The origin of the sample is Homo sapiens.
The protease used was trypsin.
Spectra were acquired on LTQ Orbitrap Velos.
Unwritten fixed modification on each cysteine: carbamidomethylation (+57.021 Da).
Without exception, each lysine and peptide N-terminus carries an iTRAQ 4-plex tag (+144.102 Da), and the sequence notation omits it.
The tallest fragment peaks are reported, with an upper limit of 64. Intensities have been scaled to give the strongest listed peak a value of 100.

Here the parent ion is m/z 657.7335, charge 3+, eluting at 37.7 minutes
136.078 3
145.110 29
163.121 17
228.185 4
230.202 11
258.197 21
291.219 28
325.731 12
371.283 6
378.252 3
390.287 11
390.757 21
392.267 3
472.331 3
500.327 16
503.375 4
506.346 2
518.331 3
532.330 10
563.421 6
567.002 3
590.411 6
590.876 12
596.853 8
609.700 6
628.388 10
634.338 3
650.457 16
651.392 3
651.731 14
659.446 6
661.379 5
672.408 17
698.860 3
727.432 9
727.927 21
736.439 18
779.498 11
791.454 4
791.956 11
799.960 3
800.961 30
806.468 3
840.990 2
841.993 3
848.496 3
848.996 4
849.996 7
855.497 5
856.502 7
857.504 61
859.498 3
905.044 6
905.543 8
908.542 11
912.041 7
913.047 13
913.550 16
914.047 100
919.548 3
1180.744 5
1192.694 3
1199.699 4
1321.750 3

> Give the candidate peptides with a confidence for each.
LLEQYKEESKK, good, 90%

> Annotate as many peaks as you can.
imm. Y 136.078; tag ion 145.110; a1 230.202; b1 258.197; y1 291.219; y3 2+ 325.731; b2 371.283; a3 472.331; b3 500.327; b6 2+ 532.330; y2 563.421; y6 2+ 590.876; b7 2+ 596.853; b4 628.388; y3 650.457; precursor-H2O 3+ 651.731; b8 2+ 661.379; y7 2+ 672.408; y8-H2O 2+ 727.432; y8-NH3 2+ 727.927; y8 2+ 736.439; y4 779.498; b5 791.454; y9-H2O 2+ 791.956; y9 2+ 800.961; b10 2+ 840.990; y10-H2O 2+ 848.496; y10-NH3 2+ 848.996; y10 2+ 857.504; y5 908.542; y6 1180.744; b7 1192.694; b8 1321.750

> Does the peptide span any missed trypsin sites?
2, C-terminal to K6 and K10.

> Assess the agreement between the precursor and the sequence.
By calculation the m/z is 657.7251, which means an error of +12.7 ppm.

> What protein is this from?
Heterogeneous nuclear ribonucleoprotein U (HNRNPU, Q00839), residues 665 to 675.